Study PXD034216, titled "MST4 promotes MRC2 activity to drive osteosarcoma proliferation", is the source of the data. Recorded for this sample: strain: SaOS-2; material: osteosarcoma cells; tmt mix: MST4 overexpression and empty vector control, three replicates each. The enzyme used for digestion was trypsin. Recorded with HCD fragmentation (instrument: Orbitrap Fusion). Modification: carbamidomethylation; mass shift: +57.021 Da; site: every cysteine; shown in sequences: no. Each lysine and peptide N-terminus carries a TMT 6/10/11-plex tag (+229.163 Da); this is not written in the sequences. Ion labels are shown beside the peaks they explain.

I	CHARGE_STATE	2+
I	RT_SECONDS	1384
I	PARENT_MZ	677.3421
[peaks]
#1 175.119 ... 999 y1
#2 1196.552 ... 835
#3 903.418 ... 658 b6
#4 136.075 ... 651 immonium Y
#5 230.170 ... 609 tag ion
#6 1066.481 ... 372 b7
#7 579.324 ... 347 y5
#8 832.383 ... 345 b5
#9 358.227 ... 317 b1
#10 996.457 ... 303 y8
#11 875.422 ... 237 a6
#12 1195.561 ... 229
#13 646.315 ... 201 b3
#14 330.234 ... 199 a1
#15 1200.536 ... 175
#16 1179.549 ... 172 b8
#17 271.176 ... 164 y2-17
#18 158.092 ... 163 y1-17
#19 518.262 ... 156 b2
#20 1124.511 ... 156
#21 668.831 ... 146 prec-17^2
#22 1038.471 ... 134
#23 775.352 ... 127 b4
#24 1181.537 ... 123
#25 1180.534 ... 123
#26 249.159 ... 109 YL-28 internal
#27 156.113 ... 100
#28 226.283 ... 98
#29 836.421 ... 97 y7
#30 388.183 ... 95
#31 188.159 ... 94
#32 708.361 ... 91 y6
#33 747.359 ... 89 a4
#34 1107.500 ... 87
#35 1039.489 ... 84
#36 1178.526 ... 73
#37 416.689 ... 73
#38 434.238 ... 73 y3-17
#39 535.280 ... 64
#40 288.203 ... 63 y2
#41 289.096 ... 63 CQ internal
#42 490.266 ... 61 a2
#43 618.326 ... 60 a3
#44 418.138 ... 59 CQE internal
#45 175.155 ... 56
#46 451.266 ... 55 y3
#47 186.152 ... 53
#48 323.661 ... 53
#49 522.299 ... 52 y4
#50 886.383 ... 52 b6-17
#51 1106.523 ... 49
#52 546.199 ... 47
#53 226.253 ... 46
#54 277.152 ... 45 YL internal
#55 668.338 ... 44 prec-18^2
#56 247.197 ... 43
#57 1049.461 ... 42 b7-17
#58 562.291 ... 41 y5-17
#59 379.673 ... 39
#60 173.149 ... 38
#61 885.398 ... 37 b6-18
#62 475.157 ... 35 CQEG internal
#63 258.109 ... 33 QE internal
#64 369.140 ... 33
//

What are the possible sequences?
QCQEGAYLR
Chance of being right: 99%

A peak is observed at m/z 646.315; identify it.
Ion: b3. m/z: 646.315. Corresponds to the first 3 residues (QCQ), charge 1+.

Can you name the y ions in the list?
y1, y2, y3, y4, y5, y6, y7 and y8.

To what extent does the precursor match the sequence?
Using the theoretical m/z of 677.3428, one obtains an error of -1.0 ppm.